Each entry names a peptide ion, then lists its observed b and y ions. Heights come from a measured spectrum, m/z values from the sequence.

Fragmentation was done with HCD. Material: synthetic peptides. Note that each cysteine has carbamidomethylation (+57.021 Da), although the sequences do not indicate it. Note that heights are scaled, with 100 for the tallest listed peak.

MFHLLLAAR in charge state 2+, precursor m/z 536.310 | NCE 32
175.1190 9 y1
246.1561 3 y2
279.1162 2 b2
317.1932 9 y3
397.2558 100 y7++
416.1751 48 b3
430.2773 23 y4
470.7900 14 y8++
529.2592 9 b4
543.3613 68 y5
642.3432 4 b5
656.4454 66 y6
755.4273 1 b6
793.5043 25 y7
940.5727 4 y8

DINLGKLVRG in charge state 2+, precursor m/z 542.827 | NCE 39
229.1183 32 b2
232.1404 7 y2
286.6976 2 y5++
315.2083 6 y6++
331.2088 10 y3
343.1612 31 b3
371.7503 10 y7++
427.2607 1 b8++
428.7718 14 y8++
444.2929 28 y4
456.2453 2 b4
485.3138 3 y9++
572.3879 16 y5
629.4093 100 y6
742.4934 32 y7
856.5363 46 y8

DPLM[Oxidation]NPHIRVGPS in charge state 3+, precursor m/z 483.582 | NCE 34
106.0499 20 y1
203.1026 26 y2
213.0870 36 b2
260.1241 11 y3
326.1711 9 b3
359.1925 5 y4
383.2219 54 y7++
431.7483 92 y8++
473.2065 3 b4
488.7698 20 y9++
515.2936 53 y5
562.2875 100 y10++
587.2494 3 b5
595.3110 3 b10++
618.8295 70 y11++
623.8217 10 b11++
628.3777 71 y6
667.3559 13 y12++
765.4366 22 y7
862.4894 66 y8
976.5323 26 y9

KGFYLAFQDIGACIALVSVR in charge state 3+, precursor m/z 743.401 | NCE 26
175.1190 8 y1
274.1874 7 y2
333.1921 1 b3
361.2194 39 y3
379.2502 2 y7++
459.2655 13 y8++
460.2878 39 y4
478.2554 1 b8++
496.2554 5 b4
523.2948 2 y10++
535.7689 16 b9++
573.3719 46 y5
579.8368 4 y11++
592.3110 7 b10++
609.3395 12 b5
620.8217 17 b11++
644.4090 100 y6
656.3402 12 b12++
680.3766 21 b6
736.3556 12 b13++
757.4930 41 y7
792.8976 6 b14++
827.4450 16 b7
828.4161 17 b15++
884.9582 4 b16++
917.5237 47 y8
955.5036 10 b8
988.5608 13 y9
1045.5823 62 y10
1070.5305 46 b9
1158.6664 3 y11
1183.6146 16 b10
1240.6361 8 b11
1273.6932 6 y12
1311.6732 15 b12
1471.7039 5 b13

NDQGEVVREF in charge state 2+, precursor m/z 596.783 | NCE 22
166.0863 14 y1
230.0771 41 b2
295.1288 7 y2
358.1357 48 b3
415.1572 13 b4
451.2299 73 y3
482.2484 39 y8++
514.2438 26 b9++
539.7618 14 y9++
544.1998 22 b5
550.2984 59 y4
643.2682 18 b6
649.3668 55 y5
742.3366 15 b7
778.4094 20 y6
835.4308 100 y7
963.4894 30 y8
1027.4803 6 b9
1078.5164 3 y9

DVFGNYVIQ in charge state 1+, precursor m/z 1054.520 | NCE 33
147.0764 16 y1
215.1026 15 b2
260.1605 24 y2
362.1711 11 b3
419.1925 11 b4
533.2354 27 b5
696.2988 100 b6
795.3672 12 b7

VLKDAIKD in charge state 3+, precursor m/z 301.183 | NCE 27
134.0448 19 y1
213.1598 2 b2
228.6445 2 b4++
262.1397 100 y2
345.1951 38 y6++
375.2238 20 y3
401.7371 26 y7++
446.2609 25 y4
527.3188 2 b5
561.2878 87 y5
689.3828 41 y6

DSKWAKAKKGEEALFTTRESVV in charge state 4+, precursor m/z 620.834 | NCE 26
118.0863 45 y1
217.1547 7 y2
331.1612 2 b3
396.2165 5 y7++
453.5736 2 b12+++
458.2560 1 b8++
469.7507 9 y8++
477.2527 16 b13+++
514.9473 70 b14+++
522.3035 2 b9++
563.9702 45 b15+++
589.3304 7 y5
597.6527 16 b16+++
615.3355 11 b11++
679.8568 5 b12++
683.3690 7 b18+++
690.3781 21 y6
715.3754 32 b13++
716.3726 10 b6
717.3917 5 y19+++
726.3832 9 b19+++
755.3939 100 b20+++
771.9174 61 b14++
783.4121 9 y14++
788.4166 87 b21+++
791.4258 55 y7
845.4516 13 b15++
938.4942 28 y8
1132.5872 6 b20++

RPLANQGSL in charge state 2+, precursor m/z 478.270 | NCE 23
132.1019 59 y1
219.1339 62 y2
254.1611 11 b2
276.1554 19 y3
276.6663 4 b5++
340.6956 25 b6++
367.2452 17 b3
369.2063 69 b7++
404.2140 51 y4
412.7223 100 b8++
438.2823 25 b4
518.2569 9 y5
552.3253 29 b5
589.2940 5 y6
680.3839 63 b6
702.3781 4 y7
737.4053 96 b7
824.4373 96 b8

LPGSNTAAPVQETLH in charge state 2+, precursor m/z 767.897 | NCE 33
156.0768 100 y1
211.1441 10 b2
268.1656 7 b3
269.1608 20 y2
355.1976 6 b4
370.2085 14 y3
469.2405 6 b5
499.2511 11 y4
570.2882 3 b6
627.3097 10 y5
634.3175 1 y12++
641.3253 5 b7
711.3546 29 y14++
712.3624 21 b8
726.3781 3 y6
823.4308 58 y7
894.4680 27 y8
908.4836 8 b10
965.5051 19 y9
1036.5422 3 b11
1066.5527 11 y10
1165.5848 1 b12
1180.5957 4 y11
1266.6324 3 b13
1267.6277 5 y12
1324.6492 11 y13
1379.7166 2 b14

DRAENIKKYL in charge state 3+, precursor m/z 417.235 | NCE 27
132.1019 67 y1
295.1652 17 y2
389.7447 17 y6++
423.2602 33 y3
472.2150 50 b4
478.2696 83 b8++
551.3552 67 y4
559.8013 100 b9++
586.2579 100 b5
699.3420 33 b6
827.4370 50 b7